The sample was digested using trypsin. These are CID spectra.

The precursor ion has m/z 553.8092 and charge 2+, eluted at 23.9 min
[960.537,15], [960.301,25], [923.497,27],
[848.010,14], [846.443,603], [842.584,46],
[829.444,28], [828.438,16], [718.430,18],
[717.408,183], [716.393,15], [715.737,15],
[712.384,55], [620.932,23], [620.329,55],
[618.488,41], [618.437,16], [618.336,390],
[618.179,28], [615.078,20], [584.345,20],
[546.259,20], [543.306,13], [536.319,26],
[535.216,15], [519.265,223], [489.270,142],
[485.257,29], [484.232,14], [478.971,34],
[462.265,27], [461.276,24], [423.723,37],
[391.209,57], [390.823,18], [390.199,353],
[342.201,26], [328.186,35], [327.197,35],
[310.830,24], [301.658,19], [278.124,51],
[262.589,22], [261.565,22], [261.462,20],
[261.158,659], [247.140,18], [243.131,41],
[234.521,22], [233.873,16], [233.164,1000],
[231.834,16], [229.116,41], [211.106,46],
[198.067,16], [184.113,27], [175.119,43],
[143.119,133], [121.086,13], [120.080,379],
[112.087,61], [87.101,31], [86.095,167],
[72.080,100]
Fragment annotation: 72.080 immonium V, 86.095 immonium L/I, 112.087 immonium R-NH3, 120.080 immonium F, 175.119 y1, 211.106 internal EV-H2O, 229.116 internal EV, 233.164 a2, 243.131 internal LE, 261.158 b2, 278.124 y2, 327.197 internal VVQ, 328.186 internal EVV, 342.201 internal LEV, 390.199 b3, 391.209 y3, 423.723 y7 2+, 461.276 a4, 489.270 b4, 519.265 y4, 618.336 y5, 716.393 b6, 717.408 y6, 828.438 y7-H2O, 846.443 y7
First choice: FLEVVQLCR 0.90
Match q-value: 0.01
Measured neutral mass: 1105.604 Da
Order not fixed by the main ion series: F1-L2